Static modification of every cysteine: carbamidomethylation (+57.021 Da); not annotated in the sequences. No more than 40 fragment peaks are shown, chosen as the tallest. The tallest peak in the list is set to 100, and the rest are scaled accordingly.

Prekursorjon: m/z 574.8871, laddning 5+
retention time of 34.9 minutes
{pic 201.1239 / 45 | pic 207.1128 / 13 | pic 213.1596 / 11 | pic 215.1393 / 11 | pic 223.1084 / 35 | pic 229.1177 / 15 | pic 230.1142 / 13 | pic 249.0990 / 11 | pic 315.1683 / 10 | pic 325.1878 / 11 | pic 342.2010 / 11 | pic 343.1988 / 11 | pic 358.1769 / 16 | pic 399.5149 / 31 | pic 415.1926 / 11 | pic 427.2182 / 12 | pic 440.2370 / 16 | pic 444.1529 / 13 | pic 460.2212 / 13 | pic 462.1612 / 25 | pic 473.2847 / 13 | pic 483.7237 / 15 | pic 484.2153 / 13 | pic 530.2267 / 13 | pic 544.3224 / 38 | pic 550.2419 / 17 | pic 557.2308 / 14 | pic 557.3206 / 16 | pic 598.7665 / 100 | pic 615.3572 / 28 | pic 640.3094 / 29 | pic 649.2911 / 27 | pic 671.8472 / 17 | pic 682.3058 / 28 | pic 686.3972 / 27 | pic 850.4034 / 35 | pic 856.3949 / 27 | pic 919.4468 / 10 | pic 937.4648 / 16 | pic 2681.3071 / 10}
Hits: {"QHQFYKVELVSITTPDQSEAEHQR": "strong"}
Mods: none
Precursor mass error: -0.1 ppm
Bond coverage: 6 of 23
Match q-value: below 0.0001
Source protein: Serine--tRNA ligase (serS, B8GX53)
Neutral mass: 2869.399 Da
Stretches of unproven order: Q1-T13, D16-Q17, S18-E19, A20-E21, H22-R24
Annotated peaks: 249.0990: b2-NH3+, 342.2010: internal VEL, 399.5149: y10+++, 440.2370: y3+, 483.7237: y8-H2O++, 484.2153: y8-NH3++, 550.2419: y9++, 598.7665: y10++, 640.3094: y5+, 649.2911: y11++, 671.8472: b11-NH3++, 856.3949: y7+
Probably mixed in: SYDMVEDAQAAAVQAR [z=3] - 473.2847: y4+, 544.3224: y5+, 615.3572: y6+, 686.3972: y7+

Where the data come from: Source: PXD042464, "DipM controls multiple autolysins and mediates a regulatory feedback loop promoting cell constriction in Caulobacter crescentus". The specimen is from Caulobacter vibrioides. Conditions of this sample: strain: NA1000 derivative; material: cells; extract: anti-FLAG co-immunoprecipitation after formaldehyde crosslinking. Protease for the digest: trypsin. The instrument was Q Exactive Plus, and the fragmentation method was HCD.